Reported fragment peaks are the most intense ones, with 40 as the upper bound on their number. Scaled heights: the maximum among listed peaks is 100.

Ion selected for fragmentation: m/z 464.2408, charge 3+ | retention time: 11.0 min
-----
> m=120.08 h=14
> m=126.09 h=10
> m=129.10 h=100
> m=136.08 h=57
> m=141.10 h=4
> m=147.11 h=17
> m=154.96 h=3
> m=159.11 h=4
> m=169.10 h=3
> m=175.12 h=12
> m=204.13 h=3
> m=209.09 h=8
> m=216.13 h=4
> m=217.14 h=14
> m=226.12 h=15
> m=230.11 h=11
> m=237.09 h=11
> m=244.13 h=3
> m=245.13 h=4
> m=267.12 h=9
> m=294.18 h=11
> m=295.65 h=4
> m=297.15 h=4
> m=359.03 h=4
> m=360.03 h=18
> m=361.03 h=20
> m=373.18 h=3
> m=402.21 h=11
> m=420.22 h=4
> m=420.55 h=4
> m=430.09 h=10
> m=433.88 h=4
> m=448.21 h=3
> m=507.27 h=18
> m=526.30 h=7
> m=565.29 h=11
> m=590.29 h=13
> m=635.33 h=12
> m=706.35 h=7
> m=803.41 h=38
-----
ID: DKESKPAQGQFR
Probability: 0.98
PTMs: none
Molecular formula: C59H95N19O20
Error: +0.4 ppm
Share of listed intensity explained: 29%
Species: Homo sapiens
Measured neutral mass: 1389.701 Da
Peak assignments: 803.41 y(7), 507.27 y(4), 226.12 b(2)-H2O, 120.08 immonium F, 635.33 y(5), 175.12 y(1), 565.29 y(10)-H2O²⁺, 402.21 y(7)²⁺, 706.35 y(6), 216.13 a(2), 297.15 internal PAQ, 244.13 b(2)

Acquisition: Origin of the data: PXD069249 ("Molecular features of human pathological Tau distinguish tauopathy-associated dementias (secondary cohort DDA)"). Source species: Homo sapiens. The sample: material: brain tissue, Brodmann area 39; extract: sarkosyl-insoluble fraction; clinical group: corticobasal degeneration. The proteins underwent trypsin digestion. For these measurements the instrument was Q Exactive HF and fragmentation was done by HCD.